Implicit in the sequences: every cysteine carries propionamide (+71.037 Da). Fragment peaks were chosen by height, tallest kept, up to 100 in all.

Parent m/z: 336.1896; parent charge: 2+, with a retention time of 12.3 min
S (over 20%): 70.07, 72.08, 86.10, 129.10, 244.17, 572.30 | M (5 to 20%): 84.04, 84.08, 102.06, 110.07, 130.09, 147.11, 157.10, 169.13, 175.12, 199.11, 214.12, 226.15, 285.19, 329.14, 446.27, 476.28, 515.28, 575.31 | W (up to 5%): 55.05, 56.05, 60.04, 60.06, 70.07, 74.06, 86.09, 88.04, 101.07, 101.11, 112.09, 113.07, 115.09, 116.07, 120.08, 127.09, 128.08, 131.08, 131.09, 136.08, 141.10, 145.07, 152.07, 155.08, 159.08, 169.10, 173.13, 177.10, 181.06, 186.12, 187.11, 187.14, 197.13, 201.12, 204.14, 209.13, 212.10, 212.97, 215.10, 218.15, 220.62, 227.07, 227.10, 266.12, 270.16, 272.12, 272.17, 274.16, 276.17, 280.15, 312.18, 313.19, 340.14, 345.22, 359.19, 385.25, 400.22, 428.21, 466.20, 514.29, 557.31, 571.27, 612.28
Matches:
1. VGGVDPK: confident
Modifications: none
Molecular formula: C29H50N8O10
Monoisotopic mass: 670.3650 Da
Error: -0.5 ppm
Bond coverage: 6 of 6
Protein's organism: Bos taurus
Measured neutral mass: 670.365 Da
Order taken from the database: none
Ions assigned: 72.08 immonium V, 244.17 y2, 70.07 immonium P, 129.10 a2, 572.30 y6, 84.08 immonium K-NH3, 147.11 y1, 329.14 int(GGVD), 157.10 b2, 226.15 y2-H2O, 214.12 b3, 130.09 y1-NH3, 515.28 y5, 285.19 a4, 272.12 int(GVD), 88.04 immonium D, 101.11 immonium K, 428.21 b5, 313.19 b4, 359.19 y3, 186.12 a3, 215.10 int(VD), 400.22 a5, 187.11 int(VD-CO)

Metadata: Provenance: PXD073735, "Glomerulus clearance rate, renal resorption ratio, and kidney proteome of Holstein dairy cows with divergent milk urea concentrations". Sample species: Bos taurus. Sample details: strain: German Holstein; material: kidney cortex and medulla; medium: total mixed ration, 15% crude protein. Digestion protease: trypsin. Which instrument? Q Exactive HF.